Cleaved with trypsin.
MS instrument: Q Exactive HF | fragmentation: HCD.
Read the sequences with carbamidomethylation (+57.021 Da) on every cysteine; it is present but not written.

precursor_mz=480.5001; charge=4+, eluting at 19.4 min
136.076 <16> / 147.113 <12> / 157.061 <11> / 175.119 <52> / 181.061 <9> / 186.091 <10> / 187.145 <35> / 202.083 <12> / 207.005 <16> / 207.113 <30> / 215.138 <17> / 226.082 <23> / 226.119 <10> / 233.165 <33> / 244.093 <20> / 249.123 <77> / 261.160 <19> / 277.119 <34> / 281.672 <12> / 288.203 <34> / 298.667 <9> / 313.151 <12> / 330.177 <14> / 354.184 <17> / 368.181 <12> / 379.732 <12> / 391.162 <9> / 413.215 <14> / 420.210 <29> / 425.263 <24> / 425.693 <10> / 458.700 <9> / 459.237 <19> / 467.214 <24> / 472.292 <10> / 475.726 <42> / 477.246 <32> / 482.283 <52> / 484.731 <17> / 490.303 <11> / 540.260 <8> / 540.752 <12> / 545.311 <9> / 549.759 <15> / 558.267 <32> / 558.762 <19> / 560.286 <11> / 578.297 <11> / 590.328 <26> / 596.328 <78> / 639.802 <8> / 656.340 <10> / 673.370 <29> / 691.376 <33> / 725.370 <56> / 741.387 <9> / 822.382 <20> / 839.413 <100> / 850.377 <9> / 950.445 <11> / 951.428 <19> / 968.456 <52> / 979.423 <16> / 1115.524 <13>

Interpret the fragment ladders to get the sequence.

The precursor ion at m/z 480.5001 carries charge 4+, so its neutral mass is 1917.971 Da.

With water plus a proton (19.018) as the starting point, the y ladder from the C-terminus reads:
y1 175.119: +156.101 = R
y2 288.203: +113.084 = L/I
y3 425.263: +137.060 = H
y4 482.283: +57.020 = G
y5 596.328: +114.045 = N
y6 725.370: +129.042 = E
y7 839.413: +114.043 = N
y8 968.456: +129.043 = E
y9 1115.524: +147.068 = F
Subtracting the last y ion from MH+: 803.45 = a gap that this step does not resolve

Series: b; read from: N-terminus; start: a proton (1.007):
b2 202.083: +201.076 = a gap consistent with N + S
b3 330.177: +128.094 = K
b4 477.246: +147.069 = F
b5 590.328: +113.082 = L/I
b6 691.376: +101.048 = T

Given the precursor mass, the b ion at 691.376 and the y ion at 1115.524 break bonds that are 113.09 apart: L/I

From these steps alone: <gap 201.076>KFLTLFENENGHLR. Any L could be I.

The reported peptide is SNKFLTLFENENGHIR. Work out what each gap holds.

201.076: SN, 201.075 by calculation
Peptide mass: 1917.970 Da (calculated).

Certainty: almost certain, 99%
Fragment ions: 175.119 = y1, 187.145 = LT-CO internal, 202.083 = b2, 215.138 = LT internal, 226.082 = EN-H2O internal, 233.165 = FL-CO internal, 244.093 = EN internal, 249.123 = FE-CO internal, 261.160 = FL internal, 277.119 = FE internal, 288.203 = y2, 298.667 = y5++, 313.151 = b3-NH3, 330.177 = b3, 354.184 = y6-H2O++, 391.162 = FEN internal, 420.210 = y7++, 425.263 = y3, 459.237 = b4-H2O, 475.726 = y8-H2O++, 477.246 = b4, 482.283 = y4, 484.731 = y8++, 490.303 = KFLT internal, 558.267 = y9++, 590.328 = b5, 596.328 = y5, 673.370 = b6-H2O, 691.376 = b6, 725.370 = y6, 822.382 = y7-NH3, 839.413 = y7, 950.445 = y8-H2O, 951.428 = y8-NH3, 968.456 = y8, 1115.524 = y9